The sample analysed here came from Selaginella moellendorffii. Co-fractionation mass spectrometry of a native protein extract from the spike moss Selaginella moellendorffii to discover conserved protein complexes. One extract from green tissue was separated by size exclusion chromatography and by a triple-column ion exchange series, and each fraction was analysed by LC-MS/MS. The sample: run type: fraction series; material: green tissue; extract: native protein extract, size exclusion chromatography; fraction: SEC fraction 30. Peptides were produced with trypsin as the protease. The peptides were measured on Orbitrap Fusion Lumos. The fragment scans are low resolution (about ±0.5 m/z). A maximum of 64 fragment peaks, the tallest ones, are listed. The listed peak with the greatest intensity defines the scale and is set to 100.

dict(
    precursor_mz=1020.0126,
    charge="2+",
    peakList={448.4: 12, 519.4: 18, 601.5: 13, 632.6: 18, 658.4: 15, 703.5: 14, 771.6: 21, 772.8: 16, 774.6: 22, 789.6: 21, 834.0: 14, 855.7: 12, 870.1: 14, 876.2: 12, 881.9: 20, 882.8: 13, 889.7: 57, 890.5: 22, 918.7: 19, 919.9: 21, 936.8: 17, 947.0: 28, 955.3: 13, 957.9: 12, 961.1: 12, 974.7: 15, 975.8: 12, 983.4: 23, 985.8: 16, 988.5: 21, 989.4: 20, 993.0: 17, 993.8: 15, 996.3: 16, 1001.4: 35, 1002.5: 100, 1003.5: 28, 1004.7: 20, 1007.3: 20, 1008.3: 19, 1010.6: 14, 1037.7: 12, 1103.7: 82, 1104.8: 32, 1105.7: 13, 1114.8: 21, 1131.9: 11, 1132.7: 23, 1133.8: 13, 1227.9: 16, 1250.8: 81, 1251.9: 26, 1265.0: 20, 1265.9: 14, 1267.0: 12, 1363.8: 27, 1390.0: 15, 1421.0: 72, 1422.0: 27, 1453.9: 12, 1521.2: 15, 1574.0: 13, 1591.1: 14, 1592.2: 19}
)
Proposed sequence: EATM[Oxidation]GLGLFTIDAALASDAR
Chance of being right: 99%
Other candidates: n/a
Modifications: oxidation on M4; Chemical formula: C87H143N23O31S; Monoisotopic mass: 2038.0041 Da; Cleavages seen: 12 of 19; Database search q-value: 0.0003; Observed mass: 2038.011 Da; Order not shown by the fragments: E1-M4, G5-L6, S17-R20
Matched peaks:
mz,ion
448.4,y4
519.4,y5
601.5,b6-H2O
632.6,y6
658.4,b7-H2O
703.5,y7
771.6,b8-H2O
774.6,y8
789.6,b8
889.7,y9
890.5,y9 isotope
918.7,b9-H2O
936.8,b9
1002.5,y10
1003.5,y10 isotope
1037.7,b10
1103.7,y11
1104.8,y11 isotope
1132.7,b11-H2O
1133.8,b11-H2O isotope
1250.8,y12
1251.9,y12 isotope
1363.8,y13
1421.0,y14
1422.0,y14 isotope
1574.0,b16-H2O or y16-NH3
1591.1,y16
1592.2,b16